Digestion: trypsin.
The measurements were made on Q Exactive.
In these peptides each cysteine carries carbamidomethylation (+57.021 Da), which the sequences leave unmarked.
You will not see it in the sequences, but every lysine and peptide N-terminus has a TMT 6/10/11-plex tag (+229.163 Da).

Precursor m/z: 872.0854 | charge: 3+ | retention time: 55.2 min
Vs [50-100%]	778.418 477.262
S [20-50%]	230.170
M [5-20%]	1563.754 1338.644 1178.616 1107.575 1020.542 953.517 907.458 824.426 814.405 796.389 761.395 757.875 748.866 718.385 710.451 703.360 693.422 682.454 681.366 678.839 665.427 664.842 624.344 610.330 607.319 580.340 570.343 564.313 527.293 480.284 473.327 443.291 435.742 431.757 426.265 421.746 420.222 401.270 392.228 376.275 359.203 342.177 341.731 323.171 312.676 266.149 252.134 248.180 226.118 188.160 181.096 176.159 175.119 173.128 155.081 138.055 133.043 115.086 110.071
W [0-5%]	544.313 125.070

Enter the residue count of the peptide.
Number of residues: 22.

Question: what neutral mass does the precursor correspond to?
Evaluating 3 × (m/z − 1.00728) gives 2613.234 Da.

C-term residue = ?
R (arginine).

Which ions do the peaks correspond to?
imm. C(cam) = 133.043; int. PG = 155.081; y1 = 175.119; int. PQ = 226.118; intact tag = 230.170; int. PGP = 252.134; int. PPA = 266.149; y6^2+ = 312.676; int. GPPA = 323.171; y3-17 = 342.177; y3 = 359.203; int. PGPPA = 420.222; b2-17 = 426.265; b6^2+ = 435.742; b2 = 443.291; b7-98^2+ = 477.262; y5 = 527.293; b4-17 = 580.340; y6-17 = 607.319; y6 = 624.344; y7 = 681.366; a5 = 682.454; b5-17 = 693.422; b5 = 710.451; b12-98^2+ = 748.866; y8-17 = 761.395; y8 = 778.418; y9 = 907.458; b7-98 = 953.517; y10 = 1020.542; y11 = 1107.575; y12 = 1178.616; y13 = 1338.644; y15 = 1563.754

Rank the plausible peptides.
GRPGLCT[Phospho]PQCASLEPGPPAPSR, very strong, 99%

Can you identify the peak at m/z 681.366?
The ion y7 accounts for m/z 681.366: the last 7 residues (GPPAPSR), charge 1+.

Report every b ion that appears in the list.
b2, b5 and b6.